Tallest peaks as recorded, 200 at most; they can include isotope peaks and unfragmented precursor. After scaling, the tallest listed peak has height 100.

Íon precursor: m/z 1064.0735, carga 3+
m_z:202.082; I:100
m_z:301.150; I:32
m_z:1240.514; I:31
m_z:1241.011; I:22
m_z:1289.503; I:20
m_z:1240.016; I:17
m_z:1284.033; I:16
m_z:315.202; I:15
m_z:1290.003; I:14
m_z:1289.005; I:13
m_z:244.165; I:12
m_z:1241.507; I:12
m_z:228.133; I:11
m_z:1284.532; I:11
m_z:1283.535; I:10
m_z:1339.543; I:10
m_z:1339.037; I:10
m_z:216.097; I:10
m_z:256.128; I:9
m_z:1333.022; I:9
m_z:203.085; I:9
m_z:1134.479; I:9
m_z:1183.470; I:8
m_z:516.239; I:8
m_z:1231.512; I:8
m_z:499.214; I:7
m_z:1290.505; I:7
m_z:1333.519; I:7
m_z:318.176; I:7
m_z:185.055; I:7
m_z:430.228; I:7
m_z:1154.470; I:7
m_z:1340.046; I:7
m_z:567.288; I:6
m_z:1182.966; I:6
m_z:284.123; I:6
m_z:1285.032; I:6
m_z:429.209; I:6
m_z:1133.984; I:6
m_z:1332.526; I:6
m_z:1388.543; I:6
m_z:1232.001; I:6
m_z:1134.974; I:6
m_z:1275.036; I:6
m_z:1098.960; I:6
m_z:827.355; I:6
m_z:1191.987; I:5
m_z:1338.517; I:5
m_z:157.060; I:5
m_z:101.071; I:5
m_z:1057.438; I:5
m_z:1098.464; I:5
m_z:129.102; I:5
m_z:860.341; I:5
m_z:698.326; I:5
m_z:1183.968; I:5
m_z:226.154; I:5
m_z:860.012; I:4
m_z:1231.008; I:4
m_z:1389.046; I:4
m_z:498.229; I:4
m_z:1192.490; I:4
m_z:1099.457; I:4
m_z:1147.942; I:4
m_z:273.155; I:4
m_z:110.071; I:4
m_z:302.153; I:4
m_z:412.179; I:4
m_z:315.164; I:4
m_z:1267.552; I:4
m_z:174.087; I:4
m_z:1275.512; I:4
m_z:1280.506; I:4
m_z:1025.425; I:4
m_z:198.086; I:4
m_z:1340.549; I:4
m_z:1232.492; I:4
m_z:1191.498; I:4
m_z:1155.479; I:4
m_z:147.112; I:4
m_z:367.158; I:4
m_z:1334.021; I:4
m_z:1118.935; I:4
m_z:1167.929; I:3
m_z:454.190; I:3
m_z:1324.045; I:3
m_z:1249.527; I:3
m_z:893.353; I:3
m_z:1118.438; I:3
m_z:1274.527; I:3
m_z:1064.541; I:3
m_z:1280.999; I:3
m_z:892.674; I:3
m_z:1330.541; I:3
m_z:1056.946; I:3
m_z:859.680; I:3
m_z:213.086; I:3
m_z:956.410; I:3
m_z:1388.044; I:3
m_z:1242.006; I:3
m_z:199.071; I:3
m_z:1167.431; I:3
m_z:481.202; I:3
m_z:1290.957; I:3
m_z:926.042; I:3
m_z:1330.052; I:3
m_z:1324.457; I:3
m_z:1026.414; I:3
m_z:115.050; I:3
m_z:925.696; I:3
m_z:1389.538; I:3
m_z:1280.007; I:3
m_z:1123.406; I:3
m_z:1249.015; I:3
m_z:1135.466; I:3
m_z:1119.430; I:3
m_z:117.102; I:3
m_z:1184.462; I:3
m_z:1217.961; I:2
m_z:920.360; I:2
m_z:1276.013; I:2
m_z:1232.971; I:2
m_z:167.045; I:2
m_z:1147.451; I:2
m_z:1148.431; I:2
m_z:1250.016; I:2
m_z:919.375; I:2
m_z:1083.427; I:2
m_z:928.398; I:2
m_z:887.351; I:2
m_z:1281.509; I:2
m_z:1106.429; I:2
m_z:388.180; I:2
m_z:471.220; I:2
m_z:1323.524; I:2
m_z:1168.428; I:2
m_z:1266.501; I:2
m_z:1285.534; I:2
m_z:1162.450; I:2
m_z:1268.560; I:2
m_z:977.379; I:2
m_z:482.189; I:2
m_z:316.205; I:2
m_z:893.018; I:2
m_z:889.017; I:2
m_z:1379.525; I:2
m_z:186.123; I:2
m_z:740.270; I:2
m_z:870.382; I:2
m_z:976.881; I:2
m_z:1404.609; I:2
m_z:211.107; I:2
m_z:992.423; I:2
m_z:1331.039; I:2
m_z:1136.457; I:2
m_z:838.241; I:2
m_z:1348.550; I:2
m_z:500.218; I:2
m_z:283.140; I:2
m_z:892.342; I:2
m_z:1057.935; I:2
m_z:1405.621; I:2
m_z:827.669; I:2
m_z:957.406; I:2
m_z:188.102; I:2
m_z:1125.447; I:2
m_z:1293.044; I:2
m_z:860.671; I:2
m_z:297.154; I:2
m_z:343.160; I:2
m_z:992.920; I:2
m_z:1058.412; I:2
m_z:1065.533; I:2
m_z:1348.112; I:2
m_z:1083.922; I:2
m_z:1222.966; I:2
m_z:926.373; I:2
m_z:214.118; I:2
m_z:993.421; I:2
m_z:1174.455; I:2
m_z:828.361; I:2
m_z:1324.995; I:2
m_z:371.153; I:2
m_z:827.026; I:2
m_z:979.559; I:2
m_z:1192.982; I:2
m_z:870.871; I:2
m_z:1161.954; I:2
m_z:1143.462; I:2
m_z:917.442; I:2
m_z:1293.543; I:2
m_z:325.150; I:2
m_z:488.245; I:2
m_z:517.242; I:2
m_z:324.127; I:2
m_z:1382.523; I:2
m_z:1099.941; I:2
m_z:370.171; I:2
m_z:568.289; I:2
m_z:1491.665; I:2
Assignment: SNVQSPDAT(ph)EEDFTSHIES(ph)EEMHDAPK [high]
Modifications: phosphorylation on T9 and phosphorylation on S19 | Formula: C125H190N34O58P2S | Calculated monoisotopic mass: 3189.2159 Da | Backbone bonds with an ion: 14 of 26 | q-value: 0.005 | Precursor neutral mass: 3189.199 Da | Order taken from the database: S1-N2, P6-E11, F13-E18
Explained peaks:
- imm Q, 101.07
- imm H, 110.07
- y1-H2O, 129.10
- y1, 147.11
- a2, 174.09
- b2-NH3, 185.06
- internal NV-CO, 186.12
- internal QS-CO, 188.10
- internal QS-H2O, 198.09
- b2, 202.08
- b2 iso1, 203.09
- internal PD, 213.09
- internal NV, 214.12
- internal QS, 216.10
- y2-H2O, 226.15
- internal VQ, 228.13
- y2, 244.17
- a3, 273.16
- b3-H2O, 283.14
- b3-NH3, 284.12
- internal VQS-H2O, 297.15
- b3, 301.15
- b3 iso1, 302.15
- internal VQS, 315.16
- y3, 315.20
- y3 iso1, 316.21
- internal HDA, 324.13
- internal SPDA, 371.15
- b4-NH3, 412.18
- b4, 429.21
- y4, 430.23
- a5, 488.25
- b5-H2O, 498.23
- b5-NH3, 499.21
- b5-NH3 iso1, 500.22
- b5, 516.24
- b5 iso1, 517.24
- y5, 567.29
- y5 iso1, 568.29
- y6, 698.33
- y15-H3PO4^2, 870.38
- y15^2, 919.38
- y8, 956.41
- y8 iso1, 957.41
- y16^2, 976.88
- y16^2 iso1, 977.38
- y17-H3PO4^2, 992.42
- y17-H3PO4^2 iso1, 992.92
- y17-H3PO4^2 iso2, 993.42
- y9-H3PO4, 1025.43
- y18-H3PO4^2, 1056.95
- y9, 1123.41
- y19-H3PO4^2, 1147.45
- y10-H3PO4, 1154.47
- y10-H3PO4 iso1, 1155.48
- y20-H3PO4^2, 1182.97
- y20-H3PO4^2 iso1, 1183.47
- y20-H3PO4^2 iso2, 1183.97
- y20-H3PO4^2 iso3, 1184.46
- y11-H3PO4, 1267.55
- y11-H3PO4 iso1, 1268.56
- y22-H3PO4^2, 1289.01
- y22-H3PO4^2 iso1, 1289.50
- y22-H3PO4^2 iso2, 1290.00
- y22-H3PO4^2 iso3, 1290.51
- y23-H3PO4^2, 1332.53
- y23-H3PO4^2 iso1, 1333.02
- y23-H3PO4^2 iso2, 1333.52
- y23-H3PO4^2 iso3, 1334.02
- y12-H3PO4, 1404.61
- y12-H3PO4 iso1, 1405.62

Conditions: For digestion, trypsin was used. Which instrument? Orbitrap Exploris 480.